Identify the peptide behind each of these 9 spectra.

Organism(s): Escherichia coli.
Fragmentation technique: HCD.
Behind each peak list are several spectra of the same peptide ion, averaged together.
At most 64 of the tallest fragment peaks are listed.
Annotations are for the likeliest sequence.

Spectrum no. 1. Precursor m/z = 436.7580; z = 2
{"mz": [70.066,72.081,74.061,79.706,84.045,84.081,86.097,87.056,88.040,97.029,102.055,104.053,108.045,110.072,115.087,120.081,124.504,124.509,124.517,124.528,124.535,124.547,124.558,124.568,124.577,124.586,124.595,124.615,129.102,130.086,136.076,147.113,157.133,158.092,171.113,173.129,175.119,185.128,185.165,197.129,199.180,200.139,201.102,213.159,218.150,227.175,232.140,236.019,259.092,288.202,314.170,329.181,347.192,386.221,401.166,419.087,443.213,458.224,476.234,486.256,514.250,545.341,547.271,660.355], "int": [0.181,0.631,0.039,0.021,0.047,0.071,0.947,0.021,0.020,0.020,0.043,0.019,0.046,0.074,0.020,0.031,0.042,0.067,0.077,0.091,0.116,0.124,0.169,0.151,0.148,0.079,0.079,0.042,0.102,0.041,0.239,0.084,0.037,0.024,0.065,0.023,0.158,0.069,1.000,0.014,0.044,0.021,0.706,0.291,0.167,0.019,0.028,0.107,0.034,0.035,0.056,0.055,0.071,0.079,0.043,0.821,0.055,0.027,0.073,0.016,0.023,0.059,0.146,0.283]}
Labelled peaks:
72.081 → imm. V
84.045 → imm. E-H2O
84.081 → imm. K-NH3
86.097 → imm. L/I
102.055 → imm. E
129.102 → y1-H2O
130.086 → y1-NH3
147.113 → y1
157.133 → int. LA-CO
185.128 → int. LA
185.165 → a2
199.180 → int. IL-CO
200.139 → y2-H2O
213.159 → b2
218.150 → y2
227.175 → int. IL
259.092 → int. EE
314.170 → int. LAE
329.181 → y3-H2O
347.192 → y3
401.166 → int. AEEA
443.213 → int. LAEE
458.224 → y4-H2O
476.234 → y4
547.271 → y5
660.355 → y6
Match: VILAEEAK (prob. 99%)

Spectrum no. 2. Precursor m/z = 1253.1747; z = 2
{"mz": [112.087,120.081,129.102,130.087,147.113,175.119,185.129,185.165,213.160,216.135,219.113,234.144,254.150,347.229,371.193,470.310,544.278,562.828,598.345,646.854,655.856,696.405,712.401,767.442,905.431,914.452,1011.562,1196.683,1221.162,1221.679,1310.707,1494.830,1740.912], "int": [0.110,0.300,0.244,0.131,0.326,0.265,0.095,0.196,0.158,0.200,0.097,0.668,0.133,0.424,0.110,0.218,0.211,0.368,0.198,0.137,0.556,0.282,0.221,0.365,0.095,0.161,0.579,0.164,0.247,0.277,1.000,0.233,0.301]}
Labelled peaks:
112.087 → imm. R-NH3
120.081 → imm. F
129.102 → y1-H2O
130.087 → y1-NH3
147.113 → y1
185.129 → int. LA
185.165 → a2
213.160 → b2
216.135 → y2-H2O
219.113 → int. FA
234.144 → y2
347.229 → y3
371.193 → int. ADLA
470.310 → b4
544.278 → int. PFLAD
598.345 → b11 2+
646.854 → b12-H2O 2+
655.856 → b12 2+
696.405 → b6
712.401 → b13 2+
767.442 → b7
1011.562 → b9
1310.707 → b12
1494.830 → b14
1740.912 → b16
Match: VLTRPEAPFLADLAMDFASILSK (prob. 99%)

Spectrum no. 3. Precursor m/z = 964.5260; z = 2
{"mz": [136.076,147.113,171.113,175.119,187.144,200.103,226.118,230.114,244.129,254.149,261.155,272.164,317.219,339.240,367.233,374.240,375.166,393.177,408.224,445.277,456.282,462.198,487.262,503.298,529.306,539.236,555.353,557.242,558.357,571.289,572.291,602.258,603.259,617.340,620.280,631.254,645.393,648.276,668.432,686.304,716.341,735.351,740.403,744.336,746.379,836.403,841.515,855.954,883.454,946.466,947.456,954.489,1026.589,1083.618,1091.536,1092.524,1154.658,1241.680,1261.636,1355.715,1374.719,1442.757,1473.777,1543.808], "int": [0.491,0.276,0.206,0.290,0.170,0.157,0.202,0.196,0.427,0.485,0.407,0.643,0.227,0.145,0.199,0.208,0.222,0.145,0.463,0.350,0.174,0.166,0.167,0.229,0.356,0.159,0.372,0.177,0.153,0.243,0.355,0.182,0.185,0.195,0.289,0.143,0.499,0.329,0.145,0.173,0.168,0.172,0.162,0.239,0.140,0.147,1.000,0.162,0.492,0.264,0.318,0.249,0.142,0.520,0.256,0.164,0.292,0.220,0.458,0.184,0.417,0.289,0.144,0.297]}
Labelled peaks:
147.113 → y1
171.113 → b2
254.149 → b3-H2O
272.164 → b3
367.233 → b4-H2O
374.240 → y3
445.277 → y4
558.357 → y5
645.393 → y6
841.515 → y8
1026.589 → y10
1083.618 → y11
1154.658 → y12
1241.680 → y13
1355.715 → y14
1442.757 → y15
1543.808 → y16
Match: VATITSNSAGGQPVSLANLK (prob. 98%)

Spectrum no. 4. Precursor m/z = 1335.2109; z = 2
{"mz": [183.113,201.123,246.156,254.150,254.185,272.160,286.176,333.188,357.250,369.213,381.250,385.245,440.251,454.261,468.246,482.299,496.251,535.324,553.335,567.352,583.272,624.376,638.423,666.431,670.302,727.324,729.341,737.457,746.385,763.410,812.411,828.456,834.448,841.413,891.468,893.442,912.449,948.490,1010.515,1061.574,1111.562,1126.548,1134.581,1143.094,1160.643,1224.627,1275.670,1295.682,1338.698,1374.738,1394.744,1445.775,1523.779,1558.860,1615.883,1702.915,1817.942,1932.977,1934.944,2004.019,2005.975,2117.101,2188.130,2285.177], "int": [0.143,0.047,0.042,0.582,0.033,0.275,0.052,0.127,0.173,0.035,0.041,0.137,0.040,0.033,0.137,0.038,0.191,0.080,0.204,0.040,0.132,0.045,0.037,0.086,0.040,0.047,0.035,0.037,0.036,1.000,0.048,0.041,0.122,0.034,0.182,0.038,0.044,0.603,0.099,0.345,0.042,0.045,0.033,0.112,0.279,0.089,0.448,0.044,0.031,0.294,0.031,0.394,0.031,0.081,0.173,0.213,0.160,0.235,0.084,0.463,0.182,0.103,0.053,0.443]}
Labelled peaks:
183.113 → b2-H2O
201.123 → b2
246.156 → y2
254.150 → b3-H2O
272.160 → b3
286.176 → int. TAL
333.188 → y3
357.250 → a4
385.245 → b4
468.246 → int. PAIAD
482.299 → b5
496.251 → y4
535.324 → b6-H2O
553.335 → b6
583.272 → int. PAIADD
737.457 → b8
746.385 → y7-NH3
763.410 → y7
834.448 → y8
891.468 → y9
948.490 → y10
1061.574 → y11
1111.562 → b12
1134.581 → y24-NH3 2+
1143.094 → y24 2+
1160.643 → y12
1275.670 → y13
1295.682 → b14
1374.738 → y14
1394.744 → b15
1445.775 → y15
1558.860 → y16
1615.883 → y17
1702.915 → y18
1817.942 → y19
1932.977 → y20
2117.101 → y22
2188.130 → y23
2285.177 → y24
Match: VTALPAIADDSGLAVDVLGGAPGIYSAR (prob. 99%)

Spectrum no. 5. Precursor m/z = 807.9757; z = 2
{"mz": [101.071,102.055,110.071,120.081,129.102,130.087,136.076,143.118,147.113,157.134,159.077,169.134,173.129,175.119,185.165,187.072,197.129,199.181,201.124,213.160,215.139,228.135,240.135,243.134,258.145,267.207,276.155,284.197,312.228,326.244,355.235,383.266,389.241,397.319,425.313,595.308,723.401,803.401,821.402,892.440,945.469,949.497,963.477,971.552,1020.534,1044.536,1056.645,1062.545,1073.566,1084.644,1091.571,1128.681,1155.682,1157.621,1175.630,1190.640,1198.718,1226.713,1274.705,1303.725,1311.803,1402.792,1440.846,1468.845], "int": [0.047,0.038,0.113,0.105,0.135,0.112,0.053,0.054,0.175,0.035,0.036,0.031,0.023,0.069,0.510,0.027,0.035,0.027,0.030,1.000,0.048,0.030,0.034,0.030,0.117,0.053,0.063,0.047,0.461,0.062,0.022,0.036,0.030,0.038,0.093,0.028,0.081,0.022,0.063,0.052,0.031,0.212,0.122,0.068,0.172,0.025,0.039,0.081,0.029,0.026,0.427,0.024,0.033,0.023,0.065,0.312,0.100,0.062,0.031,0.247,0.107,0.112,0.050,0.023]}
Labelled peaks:
102.055 → imm. E
129.102 → y1-H2O
130.087 → y1-NH3
147.113 → y1
185.165 → a2
213.160 → b2
215.139 → int. LE-CO
240.135 → int. AAP
243.134 → int. LE
258.145 → y2-H2O
276.155 → y2
284.197 → int. LVA
312.228 → b3
326.244 → int. LVL
355.235 → int. LVAA
383.266 → int. VLVA
389.241 → y3
397.319 → a4
425.313 → b4
949.497 → y9
971.552 → b10
1020.534 → y10
1056.645 → a11
1073.566 → y11-H2O
1084.644 → b11
1091.571 → y11
1155.682 → b12
1190.640 → y12
1198.718 → a13
1226.713 → b13
1303.725 → y13
1402.792 → y14
1440.846 → a15
1468.845 → b15
Match: VLVLVAAPEGIAALEK and a sodium ion in place of a proton (+21.982 Da), position not fixed by the fragments (prob. 99%)

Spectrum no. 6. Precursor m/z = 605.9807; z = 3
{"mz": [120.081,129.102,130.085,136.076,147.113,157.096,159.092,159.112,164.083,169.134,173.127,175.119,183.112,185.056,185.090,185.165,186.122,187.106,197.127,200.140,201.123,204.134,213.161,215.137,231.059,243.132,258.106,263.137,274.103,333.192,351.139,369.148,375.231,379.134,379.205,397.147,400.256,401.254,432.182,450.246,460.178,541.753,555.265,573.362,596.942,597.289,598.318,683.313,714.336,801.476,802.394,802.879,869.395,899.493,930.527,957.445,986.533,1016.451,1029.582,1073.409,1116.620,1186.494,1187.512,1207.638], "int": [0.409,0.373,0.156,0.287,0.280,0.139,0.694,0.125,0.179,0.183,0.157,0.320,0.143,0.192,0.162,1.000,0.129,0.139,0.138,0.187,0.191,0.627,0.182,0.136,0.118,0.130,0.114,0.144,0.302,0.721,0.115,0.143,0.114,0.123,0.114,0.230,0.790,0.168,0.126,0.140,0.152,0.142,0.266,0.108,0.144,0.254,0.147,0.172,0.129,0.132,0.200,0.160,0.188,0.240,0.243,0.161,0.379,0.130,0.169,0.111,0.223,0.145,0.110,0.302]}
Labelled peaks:
120.081 → imm. F
129.102 → y1-H2O
130.085 → y1-NH3
147.113 → y1
185.165 → a2
186.122 → y2-H2O
187.106 → y2-NH3
204.134 → y2
213.161 → b2
397.147 → int. N[+0.9840]GSH
400.256 → y4
401.254 → y4 isotope
802.394 → y15 2+
1207.638 → y11
Match: VLN[+0.9840]GSHPSFFESLPVGK (prob. 90%)

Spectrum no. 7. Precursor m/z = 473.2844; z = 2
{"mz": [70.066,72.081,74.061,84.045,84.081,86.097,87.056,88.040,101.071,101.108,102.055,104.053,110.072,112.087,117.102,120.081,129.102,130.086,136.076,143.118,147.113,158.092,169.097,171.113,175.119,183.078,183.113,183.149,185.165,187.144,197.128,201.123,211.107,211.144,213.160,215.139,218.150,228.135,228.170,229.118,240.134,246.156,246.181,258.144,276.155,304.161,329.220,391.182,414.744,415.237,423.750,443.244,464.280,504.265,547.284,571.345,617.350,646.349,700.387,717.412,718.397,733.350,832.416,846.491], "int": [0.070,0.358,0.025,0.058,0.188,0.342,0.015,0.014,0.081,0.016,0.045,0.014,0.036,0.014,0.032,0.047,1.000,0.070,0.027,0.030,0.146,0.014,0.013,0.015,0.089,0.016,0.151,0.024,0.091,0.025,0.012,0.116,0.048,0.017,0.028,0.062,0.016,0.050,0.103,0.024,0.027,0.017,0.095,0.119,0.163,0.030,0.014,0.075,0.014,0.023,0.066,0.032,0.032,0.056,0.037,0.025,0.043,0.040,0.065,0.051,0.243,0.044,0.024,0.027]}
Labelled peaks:
72.081 → imm. V
74.061 → imm. T
84.045 → imm. E-H2O
84.081 → imm. K-NH3
86.097 → imm. L/I
101.108 → imm. K
102.055 → imm. E
129.102 → y1-H2O
130.086 → y1-NH3
147.113 → y1
187.144 → int. TL-CO
197.128 → int. TL-H2O
201.123 → int. LN[+0.9840]-CO
211.144 → b2-NH3
215.139 → int. TL
228.170 → b2
229.118 → int. LN[+0.9840]
258.144 → y2-H2O
276.155 → y2
329.220 → b3
391.182 → y3
414.744 → y7-H2O 2+
415.237 → y7-NH3 2+
423.750 → y7 2+
443.244 → int. TLLN[+0.9840]
464.280 → precursor-H2O 2+
504.265 → y4
617.350 → y5
700.387 → y6-H2O
718.397 → y6
846.491 → y7
Match: VKTLLN[+0.9840]EK (prob. 99%)

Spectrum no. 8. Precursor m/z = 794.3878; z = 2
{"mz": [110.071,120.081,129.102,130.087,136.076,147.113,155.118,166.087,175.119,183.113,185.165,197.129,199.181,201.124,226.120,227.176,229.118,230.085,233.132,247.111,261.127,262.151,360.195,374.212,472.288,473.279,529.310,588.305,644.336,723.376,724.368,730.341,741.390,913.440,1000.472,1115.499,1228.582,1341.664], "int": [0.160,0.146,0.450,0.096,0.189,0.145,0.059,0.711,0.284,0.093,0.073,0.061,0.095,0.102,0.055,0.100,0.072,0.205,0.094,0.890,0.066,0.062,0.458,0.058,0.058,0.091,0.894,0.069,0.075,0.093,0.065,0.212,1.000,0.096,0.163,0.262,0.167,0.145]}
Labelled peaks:
175.119 → y1
183.113 → b2-CH4SO
199.181 → int. IL-CO
201.124 → int. LS
227.176 → int. IL
229.118 → int. LD
233.132 → int. M[+15.9949]I-CO
247.111 → b2
261.127 → int. M[+15.9949]I
262.151 → y2
360.195 → b3
374.212 → int. M[+15.9949]IL
472.288 → y4
473.279 → b4
529.310 → y5
588.305 → b5
644.336 → y6
723.376 → y7-H2O
724.368 → y7-NH3
741.390 → y7
913.440 → y9
1000.472 → y10
1115.499 → y11
1228.582 → y12
1341.664 → y13
Match: VM[+15.9949]ILDSGDPN[+0.9840]GPLSR (prob. 99%)

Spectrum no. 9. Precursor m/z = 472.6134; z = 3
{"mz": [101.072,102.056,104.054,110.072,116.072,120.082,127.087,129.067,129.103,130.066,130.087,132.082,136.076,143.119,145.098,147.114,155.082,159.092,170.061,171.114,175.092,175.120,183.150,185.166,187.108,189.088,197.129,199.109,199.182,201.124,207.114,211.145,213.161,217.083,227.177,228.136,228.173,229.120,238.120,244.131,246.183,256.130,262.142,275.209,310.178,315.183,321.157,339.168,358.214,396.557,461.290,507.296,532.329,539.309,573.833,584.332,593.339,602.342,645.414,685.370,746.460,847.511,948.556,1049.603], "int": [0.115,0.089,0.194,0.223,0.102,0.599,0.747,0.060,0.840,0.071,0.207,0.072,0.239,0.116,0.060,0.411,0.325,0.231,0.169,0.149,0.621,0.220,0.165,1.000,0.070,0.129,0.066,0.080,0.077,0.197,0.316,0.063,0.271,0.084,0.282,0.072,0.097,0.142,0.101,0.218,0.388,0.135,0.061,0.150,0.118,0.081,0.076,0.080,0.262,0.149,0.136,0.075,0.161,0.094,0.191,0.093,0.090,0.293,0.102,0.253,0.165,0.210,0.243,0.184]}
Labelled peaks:
129.103 → y1-H2O
130.087 → y1-NH3
147.114 → y1
159.092 → imm. W
185.166 → a2
213.161 → b2
238.120 → int. GPT-H2O
256.130 → int. GPT
275.209 → y2
461.290 → y3
532.329 → y4
573.833 → y10 2+
593.339 → y11-H2O 2+
602.342 → y11 2+
645.414 → y5
746.460 → y6
847.511 → y7
948.556 → y8
1049.603 → y9
Match: VLGPTTTTLAWKK (prob. 99%)